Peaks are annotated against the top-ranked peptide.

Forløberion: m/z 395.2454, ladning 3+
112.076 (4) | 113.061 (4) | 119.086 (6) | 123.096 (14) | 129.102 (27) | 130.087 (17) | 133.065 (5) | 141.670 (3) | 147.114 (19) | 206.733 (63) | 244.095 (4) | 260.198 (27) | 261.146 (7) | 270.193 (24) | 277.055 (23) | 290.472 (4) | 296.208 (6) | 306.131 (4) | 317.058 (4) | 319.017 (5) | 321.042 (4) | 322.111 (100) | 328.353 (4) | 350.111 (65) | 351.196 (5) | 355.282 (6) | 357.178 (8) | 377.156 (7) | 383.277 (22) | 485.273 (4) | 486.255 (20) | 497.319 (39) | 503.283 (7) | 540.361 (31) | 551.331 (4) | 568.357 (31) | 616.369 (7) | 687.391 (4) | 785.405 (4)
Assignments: y1 +K at 147.114, y2 +L at 260.198, y4 +QD at 503.283, y5 +L at 616.369, b2 +RL at 270.193, b3 +I at 383.277, b4 +N at 497.319, b5 +A at 568.357, y1-H2O at 129.102, y1-NH3 at 130.087, y4-H2O at 485.273, y4-NH3 at 486.255, b5-NH3 at 551.331, a3 at 355.282, a5 at 540.361, int. LQD at 357.178
Possible identities:
* RLINALQDLK, 0.99
Modified residues: none
Molecular formula: C52H94N16O15
Mass error: +5.0 ppm
Cleavages seen: 7 of 9
Observed mass: 1182.714 Da
Stretches of unproven order: R1-L2, Q7-D8

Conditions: Sample organism: Pyrococcus furiosus. Sample details: material: His-tag affinity eluate from cell lysate; genotype: His-tagged rpoD (RNA polymerase subunit D); treatment: pulldown bait: His-tagged RNA polymerase; time: 12 hours growth; medium: half-strength SME with yeast extract, peptone, pyruvate; setting: 95 °C, anaerobic. Proteins were subjected to digestion with trypsin. The measurements were made on Q Exactive HF.